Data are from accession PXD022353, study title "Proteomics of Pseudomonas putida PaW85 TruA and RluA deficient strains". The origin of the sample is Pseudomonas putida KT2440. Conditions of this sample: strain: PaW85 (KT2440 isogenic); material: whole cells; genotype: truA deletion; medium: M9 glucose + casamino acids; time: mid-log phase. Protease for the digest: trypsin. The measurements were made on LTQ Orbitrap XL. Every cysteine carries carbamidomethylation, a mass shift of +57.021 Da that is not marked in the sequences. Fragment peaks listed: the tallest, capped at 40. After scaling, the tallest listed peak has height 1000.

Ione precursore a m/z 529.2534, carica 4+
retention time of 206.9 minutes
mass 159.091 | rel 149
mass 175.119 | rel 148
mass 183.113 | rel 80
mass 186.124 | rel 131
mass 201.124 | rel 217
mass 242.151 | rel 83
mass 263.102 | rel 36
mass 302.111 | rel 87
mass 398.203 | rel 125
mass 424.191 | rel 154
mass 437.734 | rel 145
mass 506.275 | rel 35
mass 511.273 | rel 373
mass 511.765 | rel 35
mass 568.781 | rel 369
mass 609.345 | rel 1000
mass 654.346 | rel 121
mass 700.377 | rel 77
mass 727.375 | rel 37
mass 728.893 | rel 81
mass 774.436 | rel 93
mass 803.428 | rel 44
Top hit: EVWDMFGIDFAGHPHLSR
Estimated confidence: 0.90
Modifications: none | Molecular formula: C97H136N26O26S | Monoisotopic mass: 2112.9840 Da | Precursor mass error: +0.2 ppm | Share of listed intensity explained: 72% | Cleavages seen: 7 of 17 | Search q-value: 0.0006 | Protein: NADH-quinone oxidoreductase subunit C/D (nuoC, Q88FH5) | Protein positions: 134-151 | Species: Pseudomonas putida | Order not shown by the fragments: E1-M5, F6-I8, G12-H13, P14-S17
Fragment assignments: 609.35 -> y5, 511.27 -> y9^2+, 568.78 -> y10^2+, 201.12 -> a2, 159.09 -> immonium W, 175.12 -> y1, 437.73 -> y8^2+, 302.11 -> int WD, 803.43 -> y7, 727.38 -> y13^2+, 263.10 -> int DF